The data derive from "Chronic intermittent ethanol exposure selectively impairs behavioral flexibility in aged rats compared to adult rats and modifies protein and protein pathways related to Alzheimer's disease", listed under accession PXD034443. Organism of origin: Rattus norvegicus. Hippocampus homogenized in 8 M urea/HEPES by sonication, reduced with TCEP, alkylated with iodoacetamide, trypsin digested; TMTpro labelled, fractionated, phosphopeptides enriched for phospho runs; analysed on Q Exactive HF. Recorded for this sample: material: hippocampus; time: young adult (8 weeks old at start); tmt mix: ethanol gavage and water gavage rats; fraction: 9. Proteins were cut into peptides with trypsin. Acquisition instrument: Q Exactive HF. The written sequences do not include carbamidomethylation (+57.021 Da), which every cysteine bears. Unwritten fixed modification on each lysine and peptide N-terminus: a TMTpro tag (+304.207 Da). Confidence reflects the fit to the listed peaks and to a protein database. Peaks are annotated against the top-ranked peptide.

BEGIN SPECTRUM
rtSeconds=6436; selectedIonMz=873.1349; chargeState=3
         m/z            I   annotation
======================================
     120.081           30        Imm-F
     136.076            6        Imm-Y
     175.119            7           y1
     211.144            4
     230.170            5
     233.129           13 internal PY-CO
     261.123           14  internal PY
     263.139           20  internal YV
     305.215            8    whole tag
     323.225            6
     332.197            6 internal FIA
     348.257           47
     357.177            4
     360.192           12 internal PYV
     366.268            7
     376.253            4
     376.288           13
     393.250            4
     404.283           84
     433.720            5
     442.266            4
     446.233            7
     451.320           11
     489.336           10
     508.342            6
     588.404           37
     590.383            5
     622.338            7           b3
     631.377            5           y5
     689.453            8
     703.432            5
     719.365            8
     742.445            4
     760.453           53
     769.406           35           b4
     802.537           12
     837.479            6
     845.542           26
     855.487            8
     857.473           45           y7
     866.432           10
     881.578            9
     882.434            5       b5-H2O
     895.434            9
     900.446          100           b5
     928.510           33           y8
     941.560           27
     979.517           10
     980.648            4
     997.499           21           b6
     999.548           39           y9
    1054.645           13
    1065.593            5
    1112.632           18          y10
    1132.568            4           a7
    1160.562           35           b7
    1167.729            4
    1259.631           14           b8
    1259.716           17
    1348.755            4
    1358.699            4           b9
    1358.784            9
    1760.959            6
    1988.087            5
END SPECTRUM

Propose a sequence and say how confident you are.
TSEFMPYVVFIAAPELETLR (confidence 99%)

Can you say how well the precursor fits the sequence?
The mass error is -0.2 ppm, as the calculated m/z is 873.1351.